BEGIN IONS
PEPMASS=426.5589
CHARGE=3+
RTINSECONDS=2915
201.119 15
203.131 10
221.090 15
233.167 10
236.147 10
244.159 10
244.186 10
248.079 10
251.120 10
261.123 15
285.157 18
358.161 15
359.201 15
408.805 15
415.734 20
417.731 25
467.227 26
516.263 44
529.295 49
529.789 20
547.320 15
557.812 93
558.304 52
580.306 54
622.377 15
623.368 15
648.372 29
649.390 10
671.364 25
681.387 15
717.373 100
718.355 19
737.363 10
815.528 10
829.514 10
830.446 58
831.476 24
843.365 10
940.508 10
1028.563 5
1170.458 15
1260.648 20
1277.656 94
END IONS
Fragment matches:
mz,ion
467.227,y3+
580.306,y4+
717.373,y5+
830.446,y6+
415.734,y6++
529.295,y8++
557.812,y9++
221.090,b2+
285.157,int(GNI)
Interpretation: YGNIIHLYER
Probability: 99%
Close rivals: none close
Theoretical neutral mass: 1276.6564 Da | Intensity explained: 41% | Cleavages seen: 6 of 9 | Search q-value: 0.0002 | Measured neutral mass: 1276.655 Da

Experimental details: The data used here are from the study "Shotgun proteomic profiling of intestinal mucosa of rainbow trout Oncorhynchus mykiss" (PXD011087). Sample organism: Oncorhynchus mykiss. Experimental condition: material: posterior intestinal mucosa; treatment: mock exposure (sterile tryptic soya broth); time: 3 days post exposure; extract: FASP tryptic digest. Digestion protease: trypsin. The mass spectrometer used for acquisition was TripleTOF 5600.